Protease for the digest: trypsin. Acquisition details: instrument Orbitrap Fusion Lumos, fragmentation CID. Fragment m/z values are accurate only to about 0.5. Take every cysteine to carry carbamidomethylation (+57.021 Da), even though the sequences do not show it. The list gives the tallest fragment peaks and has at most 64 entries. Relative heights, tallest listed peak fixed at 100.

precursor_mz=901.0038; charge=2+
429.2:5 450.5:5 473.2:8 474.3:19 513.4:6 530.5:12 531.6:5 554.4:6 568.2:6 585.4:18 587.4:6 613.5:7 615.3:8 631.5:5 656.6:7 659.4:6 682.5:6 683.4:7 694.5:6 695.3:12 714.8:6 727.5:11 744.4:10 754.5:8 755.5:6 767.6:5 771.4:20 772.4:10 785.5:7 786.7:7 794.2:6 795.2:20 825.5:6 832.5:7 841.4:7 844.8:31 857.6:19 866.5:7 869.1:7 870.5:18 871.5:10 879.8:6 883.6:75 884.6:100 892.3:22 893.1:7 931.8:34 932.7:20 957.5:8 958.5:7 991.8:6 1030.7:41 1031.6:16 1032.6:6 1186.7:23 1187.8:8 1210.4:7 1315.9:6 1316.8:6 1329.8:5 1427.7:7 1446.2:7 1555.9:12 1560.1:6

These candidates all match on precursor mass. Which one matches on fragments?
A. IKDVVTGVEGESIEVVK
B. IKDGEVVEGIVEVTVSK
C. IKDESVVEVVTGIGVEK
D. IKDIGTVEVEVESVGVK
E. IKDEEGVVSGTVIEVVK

E fits best. Match counts for b and y ions: 6 for A, 6 for B, 7 for C, 8 for D and 13 for E.

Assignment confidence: 99%
Annotation:
1030.7	y10
931.8	y9
844.8	y16++
1186.7	y12
892.3	parent-H2O++
771.4	b7
932.7	y9 M+1
474.3	y4
870.5	b8
1031.6	y10 M+1
1555.9	b15
871.5	b8 M+1
772.4	b7 M+1
615.3	b5
1187.8	y12 M+1
754.5	b7-NH3
957.5	b9
1427.7	y14-NH3
1315.9	y13